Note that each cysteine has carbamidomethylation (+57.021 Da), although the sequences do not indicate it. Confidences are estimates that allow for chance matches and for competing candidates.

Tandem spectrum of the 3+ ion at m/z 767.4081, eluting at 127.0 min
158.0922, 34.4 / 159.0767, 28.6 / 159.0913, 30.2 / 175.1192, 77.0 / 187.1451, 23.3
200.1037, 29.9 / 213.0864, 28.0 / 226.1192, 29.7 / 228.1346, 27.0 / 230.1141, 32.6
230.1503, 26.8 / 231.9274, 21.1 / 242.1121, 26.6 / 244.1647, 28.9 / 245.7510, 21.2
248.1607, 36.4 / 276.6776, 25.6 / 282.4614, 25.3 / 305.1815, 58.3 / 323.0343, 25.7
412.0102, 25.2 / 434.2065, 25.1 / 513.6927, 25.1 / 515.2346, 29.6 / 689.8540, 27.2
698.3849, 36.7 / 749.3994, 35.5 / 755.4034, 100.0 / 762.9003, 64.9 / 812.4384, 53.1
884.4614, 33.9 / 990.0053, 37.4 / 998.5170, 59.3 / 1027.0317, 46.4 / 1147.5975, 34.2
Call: RQELIDELRLEEVVSADGTK (high)
Elemental formula: C97H166N28O36 | Calculated monoisotopic mass: 2299.2020 Da | Intensity explained: 46% | Backbone bonds with an ion: 7 of 19 | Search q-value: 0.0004 | Neutral mass: 2299.202 Da | Stretches of unproven order: R1-D6, E7-R9, L10-E11, V14-D17, T19-K20
Peak labels:
- 159.0767: internal SA
- 230.1503: y2-H2O
- 248.1607: y2
- 305.1815: y3
- 698.3849: b11++
- 755.4034: b6
- 762.9003: b12++
- 812.4384: b13++
- 990.0053: b17-NH3++
- 998.5170: b17++
- 1027.0317: b18++
- 1147.5975: y11

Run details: Taxonomy: Chlamydomonas reinhardtii. Sample conditions: strain: M32; genotype: wild type; material: isolated cilia. Enzyme used for proteolysis: trypsin. Mass spectrometer: Q Exactive HF. Fragmentation method: HCD.